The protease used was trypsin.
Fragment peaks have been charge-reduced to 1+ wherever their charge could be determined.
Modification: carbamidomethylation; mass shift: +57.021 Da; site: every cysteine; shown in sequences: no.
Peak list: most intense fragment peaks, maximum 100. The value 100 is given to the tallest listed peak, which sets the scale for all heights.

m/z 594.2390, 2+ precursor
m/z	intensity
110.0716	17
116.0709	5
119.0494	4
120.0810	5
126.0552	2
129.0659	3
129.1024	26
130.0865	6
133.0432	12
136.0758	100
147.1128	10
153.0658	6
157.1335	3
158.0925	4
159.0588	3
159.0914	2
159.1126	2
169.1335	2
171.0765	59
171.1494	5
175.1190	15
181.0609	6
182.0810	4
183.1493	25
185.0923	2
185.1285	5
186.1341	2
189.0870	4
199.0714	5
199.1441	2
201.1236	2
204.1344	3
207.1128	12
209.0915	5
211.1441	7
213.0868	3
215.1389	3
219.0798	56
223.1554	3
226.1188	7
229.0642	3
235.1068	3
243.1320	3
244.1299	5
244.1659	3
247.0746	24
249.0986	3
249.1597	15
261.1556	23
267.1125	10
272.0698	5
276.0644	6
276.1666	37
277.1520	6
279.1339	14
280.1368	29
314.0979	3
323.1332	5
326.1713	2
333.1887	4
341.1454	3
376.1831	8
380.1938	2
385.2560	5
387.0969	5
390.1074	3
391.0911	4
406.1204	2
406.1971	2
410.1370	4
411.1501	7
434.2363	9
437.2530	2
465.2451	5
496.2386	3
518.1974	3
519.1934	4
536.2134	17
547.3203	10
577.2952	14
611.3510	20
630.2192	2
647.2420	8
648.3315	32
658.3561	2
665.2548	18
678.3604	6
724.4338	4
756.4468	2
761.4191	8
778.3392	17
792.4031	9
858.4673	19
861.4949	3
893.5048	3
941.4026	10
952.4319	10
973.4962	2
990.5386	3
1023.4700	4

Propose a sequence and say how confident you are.
DMYLECDNK (high)

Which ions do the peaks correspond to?
136.0758 (immonium Y); 219.0798 (a2); 129.1024 (y1-H2O); 247.0746 (b2); 261.1556 (y2); 665.2548 (y5); 778.3392 (y6); 536.2134 (y4); 133.0432 (immonium C(cam)); 941.4026 (y7); 147.1128 (y1); 376.1831 (y3); 647.2420 (y5-H2O); 130.0865 (y1-NH3); 244.1299 (y2-NH3); 410.1370 (b3); 229.0642 (b2-H2O); 390.1074 (int(CDN)); 518.1974 (y4-H2O); 406.1971 (int(YLE))